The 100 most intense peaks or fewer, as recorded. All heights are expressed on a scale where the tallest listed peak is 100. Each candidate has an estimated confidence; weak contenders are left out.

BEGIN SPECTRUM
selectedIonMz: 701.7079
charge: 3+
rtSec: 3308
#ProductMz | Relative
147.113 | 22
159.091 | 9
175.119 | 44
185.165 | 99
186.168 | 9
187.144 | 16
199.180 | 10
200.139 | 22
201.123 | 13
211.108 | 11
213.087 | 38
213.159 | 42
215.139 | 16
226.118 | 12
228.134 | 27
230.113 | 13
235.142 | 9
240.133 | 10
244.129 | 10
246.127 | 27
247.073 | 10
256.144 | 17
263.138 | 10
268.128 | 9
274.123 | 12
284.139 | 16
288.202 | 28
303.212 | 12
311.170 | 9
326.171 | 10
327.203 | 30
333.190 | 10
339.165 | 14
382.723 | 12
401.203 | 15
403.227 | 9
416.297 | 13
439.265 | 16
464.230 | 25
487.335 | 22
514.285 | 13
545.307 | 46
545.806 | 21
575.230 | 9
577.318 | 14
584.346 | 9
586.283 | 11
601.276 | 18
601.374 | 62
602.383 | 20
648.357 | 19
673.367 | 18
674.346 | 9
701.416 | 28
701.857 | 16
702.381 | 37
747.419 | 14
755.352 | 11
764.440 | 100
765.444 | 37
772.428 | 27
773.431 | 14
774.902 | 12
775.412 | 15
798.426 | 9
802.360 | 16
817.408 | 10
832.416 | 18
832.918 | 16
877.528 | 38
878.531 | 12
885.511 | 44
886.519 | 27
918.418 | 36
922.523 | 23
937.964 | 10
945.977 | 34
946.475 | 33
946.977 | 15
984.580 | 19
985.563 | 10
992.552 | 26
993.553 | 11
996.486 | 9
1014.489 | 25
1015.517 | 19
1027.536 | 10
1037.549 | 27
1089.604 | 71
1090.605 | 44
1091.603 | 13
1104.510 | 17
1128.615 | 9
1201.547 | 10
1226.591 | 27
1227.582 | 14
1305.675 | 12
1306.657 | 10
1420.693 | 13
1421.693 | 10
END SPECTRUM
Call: VINLDKDSEPDIYNAIKR
P(correct): 0.99
PTMs: none | Theoretical neutral mass: 2102.1008 Da | Backbone bonds with an ion: 15 of 17 | Neutral mass: 2102.102 Da | Order not shown by the fragments: V1-I2, S8-E9
Fragment ions:
mz,ion
175.119,y1
185.165,a2
186.168,a2 iso1
200.139,y3-NH3++
213.087,PD internal
213.159,b2
228.134,IN internal
244.129,DK internal
303.212,y2
326.171,PDI internal
327.203,b3
382.723,y6++
416.297,y3
439.265,y7++
487.335,y4
545.307,y9++
545.806,y9++ iso1
584.346,y5-NH3
601.374,y5
602.383,y5 iso1
747.419,y6-NH3
764.440,y6
765.444,y6 iso1
774.902,y13++
798.426,b7
832.416,y14++
832.918,y14++ iso1
877.528,y7
878.531,y7 iso1
945.977,y16++
946.475,y16++ iso1
946.977,y16++ iso2
992.552,y8
993.553,y8 iso1
996.486,b9-H2O
1089.604,y9
1090.605,y9 iso1
1091.603,y9 iso2
1226.591,b11
1305.675,y11
1420.693,y12
1421.693,y12 iso1

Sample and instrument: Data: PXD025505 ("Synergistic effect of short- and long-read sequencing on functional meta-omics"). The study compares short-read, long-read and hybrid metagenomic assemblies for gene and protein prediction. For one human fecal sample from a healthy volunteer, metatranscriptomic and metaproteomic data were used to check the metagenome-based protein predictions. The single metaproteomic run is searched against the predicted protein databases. Enzyme: trypsin. The data come from Q Exactive HF.